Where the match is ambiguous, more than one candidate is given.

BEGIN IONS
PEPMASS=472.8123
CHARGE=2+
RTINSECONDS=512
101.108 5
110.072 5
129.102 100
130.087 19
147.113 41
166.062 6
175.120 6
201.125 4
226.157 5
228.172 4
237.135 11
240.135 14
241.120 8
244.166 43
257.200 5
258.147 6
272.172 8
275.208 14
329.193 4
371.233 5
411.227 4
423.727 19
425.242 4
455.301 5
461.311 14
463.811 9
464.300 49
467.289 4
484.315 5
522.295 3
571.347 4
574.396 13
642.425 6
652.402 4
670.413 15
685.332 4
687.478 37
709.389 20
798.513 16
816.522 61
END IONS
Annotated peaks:
mz,ion
147.113,y1 +K
275.208,y2 +K
461.311,y4 +SV
574.396,y5 +L
687.478,y6 +L
816.522,y7 +E
258.147,b2 +KE
371.233,b3 +L
484.315,b4 +L
571.347,b5 +S
670.413,b6 +V
798.513,b7 +K
129.102,y1-H2O
130.087,y1-NH3
257.200,y2-H2O
240.135,b2-H2O
241.120,b2-NH3
467.289,b4-NH3
652.402,b6-H2O
101.108,a1
642.425,a6
463.811,prec-H2O++
464.300,prec-NH3++
201.125,internal-LS
228.172,internal-VK
Shortlist:
* KELLSVKK (firm, 99%)
Formula: C43H81N11O12; Explained intensity: 76%; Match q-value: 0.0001; Protein: Uncharacterized protein (MMP0262, Q6M0K8); Taxon: Methanococcus maripaludis; Order not fixed by the main ion series: none

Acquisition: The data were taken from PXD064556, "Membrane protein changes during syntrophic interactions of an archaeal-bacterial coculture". The study's record names Nitratidesulfovibrio vulgaris str. Hildenborough and Methanococcus maripaludis S2. The sample was digested using trypsin. Instrument: Orbitrap Exploris 480; fragmentation: HCD.